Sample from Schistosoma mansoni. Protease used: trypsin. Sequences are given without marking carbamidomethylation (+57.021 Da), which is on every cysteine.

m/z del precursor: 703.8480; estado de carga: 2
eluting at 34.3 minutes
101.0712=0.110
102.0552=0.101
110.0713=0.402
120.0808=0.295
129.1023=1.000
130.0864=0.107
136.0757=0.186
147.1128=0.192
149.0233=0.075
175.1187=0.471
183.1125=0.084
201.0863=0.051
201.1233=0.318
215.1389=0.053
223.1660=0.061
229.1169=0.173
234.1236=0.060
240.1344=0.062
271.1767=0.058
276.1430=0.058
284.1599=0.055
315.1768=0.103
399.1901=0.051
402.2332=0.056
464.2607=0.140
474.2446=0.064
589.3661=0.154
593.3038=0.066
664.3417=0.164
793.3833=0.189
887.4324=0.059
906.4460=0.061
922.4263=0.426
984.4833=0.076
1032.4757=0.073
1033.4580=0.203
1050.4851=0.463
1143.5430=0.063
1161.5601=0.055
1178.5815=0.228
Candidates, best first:
1. EVKQEEAEAFAR 99%
Modifications: none
Calculated monoisotopic mass: 1405.6838 Da
Error: -1.6 ppm
Matched intensity: 53%
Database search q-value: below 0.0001
Marked peaks:
101.0712=0.110 <imm Q>
102.0552=0.101 <a1>
110.0713=0.402 <?>
120.0808=0.295 <imm F>
129.1023=1.000 <?>
130.0864=0.107 <?>
136.0757=0.186 <?>
147.1128=0.192 <?>
149.0233=0.075 <?>
175.1187=0.471 <y1>
183.1125=0.084 <?>
201.0863=0.051 <internal EA>
201.1233=0.318 <a2>
215.1389=0.053 <?>
223.1660=0.061 <?>
229.1169=0.173 <b2>
234.1236=0.060 <?>
240.1344=0.062 <?>
271.1767=0.058 <?>
276.1430=0.058 <?>
284.1599=0.055 <?>
315.1768=0.103 <?>
399.1901=0.051 <b7-NH3 2+>
402.2332=0.056 <?>
464.2607=0.140 <y4>
474.2446=0.064 <?>
589.3661=0.154 <?>
593.3038=0.066 <y5>
664.3417=0.164 <y6>
793.3833=0.189 <y7>
887.4324=0.059 <?>
906.4460=0.061 <?>
922.4263=0.426 <y8>
984.4833=0.076 <?>
1032.4757=0.073 <y9-H2O>
1033.4580=0.203 <y9-NH3>
1050.4851=0.463 <y9>
1143.5430=0.063 <?>
1161.5601=0.055 <?>
1178.5815=0.228 <y10>